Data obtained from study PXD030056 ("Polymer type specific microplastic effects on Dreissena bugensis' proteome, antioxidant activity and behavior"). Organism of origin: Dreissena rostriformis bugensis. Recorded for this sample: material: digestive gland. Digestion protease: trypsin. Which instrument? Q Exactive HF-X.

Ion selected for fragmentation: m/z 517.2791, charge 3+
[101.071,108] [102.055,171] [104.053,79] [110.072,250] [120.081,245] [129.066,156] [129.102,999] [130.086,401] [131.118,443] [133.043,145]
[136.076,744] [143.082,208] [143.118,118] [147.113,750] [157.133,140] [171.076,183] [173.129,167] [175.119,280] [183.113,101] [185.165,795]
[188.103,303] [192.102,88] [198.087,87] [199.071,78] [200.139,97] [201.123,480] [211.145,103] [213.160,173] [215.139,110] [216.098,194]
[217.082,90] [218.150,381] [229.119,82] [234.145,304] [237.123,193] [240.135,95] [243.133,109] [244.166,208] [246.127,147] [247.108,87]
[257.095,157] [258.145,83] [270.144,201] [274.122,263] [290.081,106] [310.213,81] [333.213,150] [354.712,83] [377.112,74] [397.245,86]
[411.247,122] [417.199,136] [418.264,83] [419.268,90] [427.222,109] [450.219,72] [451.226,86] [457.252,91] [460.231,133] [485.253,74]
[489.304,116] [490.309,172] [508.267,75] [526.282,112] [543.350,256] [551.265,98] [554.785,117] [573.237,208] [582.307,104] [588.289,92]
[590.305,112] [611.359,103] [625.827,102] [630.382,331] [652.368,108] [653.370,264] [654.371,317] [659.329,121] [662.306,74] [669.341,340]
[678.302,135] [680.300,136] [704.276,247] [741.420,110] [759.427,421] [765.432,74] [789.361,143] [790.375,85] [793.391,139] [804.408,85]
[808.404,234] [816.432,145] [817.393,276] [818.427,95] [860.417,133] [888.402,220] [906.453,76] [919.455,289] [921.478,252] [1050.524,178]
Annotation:
m/z 102.055: immonium E
m/z 129.102: y1-H2O
m/z 130.086: y1-NH3
m/z 147.113: y1
m/z 185.165: a2
m/z 213.160: b2
m/z 258.145: y2-H2O
m/z 417.199: internal SSIE
m/z 450.219: y4
m/z 551.265: y5
m/z 582.307: y10++
m/z 625.827: y11++
m/z 662.306: y6-H2O
m/z 669.341: y12++
m/z 680.300: y6
m/z 808.404: y7
m/z 921.478: y8
m/z 1050.524: y9
Sequences that fit:
1. VISSIELKETSSEK (very strong, 99%)
Modified residues: none; Chemical formula: C66H116N16O26; Precursor error: -5.9 ppm; Intensity explained: 27%; Backbone bonds with an ion: 10 of 13; Measured neutral mass: 1548.815 Da; Stretches of unproven order: V1-I2, S11-E13